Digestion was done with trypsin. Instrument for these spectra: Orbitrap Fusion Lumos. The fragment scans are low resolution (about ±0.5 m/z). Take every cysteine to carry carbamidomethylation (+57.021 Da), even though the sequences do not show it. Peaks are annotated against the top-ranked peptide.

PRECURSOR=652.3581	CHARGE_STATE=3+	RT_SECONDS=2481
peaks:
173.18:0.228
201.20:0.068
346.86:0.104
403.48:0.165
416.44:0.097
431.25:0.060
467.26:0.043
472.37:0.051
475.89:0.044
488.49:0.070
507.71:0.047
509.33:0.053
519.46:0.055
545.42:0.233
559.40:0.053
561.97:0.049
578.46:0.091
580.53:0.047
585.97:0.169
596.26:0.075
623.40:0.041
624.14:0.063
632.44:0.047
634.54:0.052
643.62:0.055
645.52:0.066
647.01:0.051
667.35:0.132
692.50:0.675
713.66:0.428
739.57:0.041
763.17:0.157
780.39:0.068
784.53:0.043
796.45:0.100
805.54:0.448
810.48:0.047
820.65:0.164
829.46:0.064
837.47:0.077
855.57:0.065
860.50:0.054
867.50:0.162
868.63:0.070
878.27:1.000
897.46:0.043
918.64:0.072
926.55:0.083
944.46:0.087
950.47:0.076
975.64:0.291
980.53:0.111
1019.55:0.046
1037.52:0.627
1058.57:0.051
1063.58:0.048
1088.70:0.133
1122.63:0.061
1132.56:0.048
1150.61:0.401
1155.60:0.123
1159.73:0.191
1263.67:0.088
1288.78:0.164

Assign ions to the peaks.
878.27 y15++, 692.50 y5+, 1037.52 b10+, 805.54 y6+, 713.66 y12++, 1150.61 b11+, 975.64 y8+, 545.42 y4+, 173.18 a2+, 1159.73 y10+, 585.97 y15+++, 403.48 y6++, 820.65 y14++, 1288.78 y11+, 867.50 b8+, 763.17 y13++, 1088.70 y9+, 667.35 b6+, 980.53 b9+, 346.86 y5++, 796.45 b7+, 416.44 y3+, 1263.67 b12+, 918.64 y7+, 488.49 y8++, 868.63 b8+ 13C, 201.20 b2+, 431.25 b4+, 519.46 b10++, 1132.56 b11-H2O+, 580.53 y10++, 632.44 b12++, 1019.55 b10-H2O+

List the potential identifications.
SIDDVHEALGIIFEKLR, very high

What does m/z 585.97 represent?
mz=585.97; ion=y15+++; description=the last 15 residues (DDVHEALGIIFEKLR), charge 3+

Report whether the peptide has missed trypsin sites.
1 in total, after K15.

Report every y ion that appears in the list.
y3, y4, y5, y6, y7, y8, y9, y10, y11, y12, y13, y14 and y15.